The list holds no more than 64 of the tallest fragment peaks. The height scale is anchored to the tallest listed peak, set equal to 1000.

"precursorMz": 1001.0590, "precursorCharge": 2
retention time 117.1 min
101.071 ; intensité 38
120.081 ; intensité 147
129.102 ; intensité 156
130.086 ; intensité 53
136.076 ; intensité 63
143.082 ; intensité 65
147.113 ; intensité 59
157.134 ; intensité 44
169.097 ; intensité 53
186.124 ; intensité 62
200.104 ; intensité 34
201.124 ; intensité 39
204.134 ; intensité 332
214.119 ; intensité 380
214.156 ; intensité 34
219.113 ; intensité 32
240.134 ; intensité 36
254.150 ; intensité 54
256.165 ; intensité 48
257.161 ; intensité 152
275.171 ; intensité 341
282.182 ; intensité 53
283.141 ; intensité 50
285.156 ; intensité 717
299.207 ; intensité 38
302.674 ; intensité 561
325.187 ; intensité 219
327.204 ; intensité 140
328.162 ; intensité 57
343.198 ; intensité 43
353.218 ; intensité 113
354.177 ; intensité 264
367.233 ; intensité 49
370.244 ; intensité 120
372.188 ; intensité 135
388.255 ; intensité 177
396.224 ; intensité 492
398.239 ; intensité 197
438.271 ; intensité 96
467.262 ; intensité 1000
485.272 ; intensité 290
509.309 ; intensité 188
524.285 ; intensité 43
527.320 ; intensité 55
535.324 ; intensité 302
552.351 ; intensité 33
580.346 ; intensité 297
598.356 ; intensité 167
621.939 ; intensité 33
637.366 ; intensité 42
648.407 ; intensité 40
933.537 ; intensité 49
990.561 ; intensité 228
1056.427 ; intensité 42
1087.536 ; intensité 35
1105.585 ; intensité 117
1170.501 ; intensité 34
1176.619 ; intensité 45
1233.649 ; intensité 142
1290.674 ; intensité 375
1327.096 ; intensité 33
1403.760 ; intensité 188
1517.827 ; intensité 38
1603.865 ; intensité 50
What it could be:
#1 AAAAISIIGGADGPTSIFLAGK (99%)
Formula: C90H149N23O28
Error: +4.6 ppm
Backbone bonds with an ion: 18 of 21
Measured neutral mass: 2000.103 Da
Order not fixed by the main ion series: P14-S16
Peak annotations:
- y1, 147.11
- y2, 204.13
- y3, 275.17
- y4, 388.26
- y5, 535.32
- y6, 648.41
- y9, 933.54
- y10, 990.56
- y11, 1105.59
- y12, 1176.62
- y13, 1233.65
- y14, 1290.67
- y15, 1403.76
- y17, 1603.87
- b2, 143.08
- b3, 214.12
- b4, 285.16
- b5, 398.24
- b6, 485.27
- b7, 598.36
- y1-H2O, 129.10
- y1-NH3, 130.09
- y3-H2O, 257.16
- y4-H2O, 370.24
- b6-H2O, 467.26
- b7-H2O, 580.35
- a3, 186.12
- int. IS, 201.12
- int. AAI, 256.17
- int. AAAI, 327.20
- int. AAIS, 343.20
- imm(F), 120.08

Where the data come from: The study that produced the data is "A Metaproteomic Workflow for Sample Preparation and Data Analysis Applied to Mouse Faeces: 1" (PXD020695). Faecal microbial cells extracted in phosphate/Tween buffer, SDS lysis with bead beating, acetone/methanol precipitation, LysC/trypsin digestion, C18 StageTips; EASY-nLC 1200 with 20 cm C18 column, 113 min gradient, Q Exactive HF top-12 DDA with HCD. Recorded for this sample: organism: mouse gut metagenome; material: faeces. Protein cleavage by trypsin. How were the spectra acquired? On Q Exactive HF, using HCD.